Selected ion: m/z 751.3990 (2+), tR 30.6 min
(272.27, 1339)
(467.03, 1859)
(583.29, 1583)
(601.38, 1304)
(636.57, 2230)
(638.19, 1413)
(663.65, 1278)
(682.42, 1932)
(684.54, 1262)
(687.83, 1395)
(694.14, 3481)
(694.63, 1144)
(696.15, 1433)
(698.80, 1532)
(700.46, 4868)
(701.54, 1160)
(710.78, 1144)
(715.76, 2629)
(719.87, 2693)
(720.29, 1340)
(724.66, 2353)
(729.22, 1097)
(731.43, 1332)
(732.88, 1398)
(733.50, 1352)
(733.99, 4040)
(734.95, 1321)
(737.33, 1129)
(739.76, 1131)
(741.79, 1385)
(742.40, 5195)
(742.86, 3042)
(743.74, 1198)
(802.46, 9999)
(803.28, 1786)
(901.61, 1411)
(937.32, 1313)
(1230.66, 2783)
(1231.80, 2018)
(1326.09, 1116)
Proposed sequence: KVEEDVPVSSGISR, probability 90%
Modified residues: none
Error: +3.4 ppm
Intensity explained: 37%
Observed mass: 1500.783 Da
Fragment assignments:
y8 802.46
y9 +V 901.61
y12²⁺ +EED 638.19
b5 601.38
b6 +V 700.46
b5-H2O 583.29
b6-H2O 682.42
precursor-H2O²⁺ 742.40
b6+i 701.54
y8+i 803.28

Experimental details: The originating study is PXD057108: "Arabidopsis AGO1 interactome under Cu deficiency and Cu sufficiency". Sample origin: Arabidopsis thaliana. Sample details: strain: Col-0; material: seedlings; time: 12 days growth; extract: Strep-Tactin affinity purification of TST-AGO1 complexes. Cleaved with trypsin. Acquisition details: instrument Orbitrap Fusion, fragmentation CID. The fragment scans are low resolution (about ±0.5 m/z).